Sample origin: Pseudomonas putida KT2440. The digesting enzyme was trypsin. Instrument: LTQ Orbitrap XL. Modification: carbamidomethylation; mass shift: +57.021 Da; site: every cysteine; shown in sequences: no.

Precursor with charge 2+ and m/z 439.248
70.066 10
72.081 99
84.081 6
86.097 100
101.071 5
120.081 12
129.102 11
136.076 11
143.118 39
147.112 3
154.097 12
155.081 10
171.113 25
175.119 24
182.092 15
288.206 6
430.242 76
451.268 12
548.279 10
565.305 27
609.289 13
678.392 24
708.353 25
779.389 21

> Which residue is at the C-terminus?
The residue is arginine (R).

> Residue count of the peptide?
Length: 7 residues.

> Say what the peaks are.
86.097  immonium L/I
101.071  a1
136.076  immonium Y
175.119  y1
182.092  b2-H2O
288.206  y2
430.242  precursor-H2O++
451.268  y3
548.279  y4-NH3
565.305  y4
678.392  y5

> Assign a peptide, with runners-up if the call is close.
QALNYLR (98%)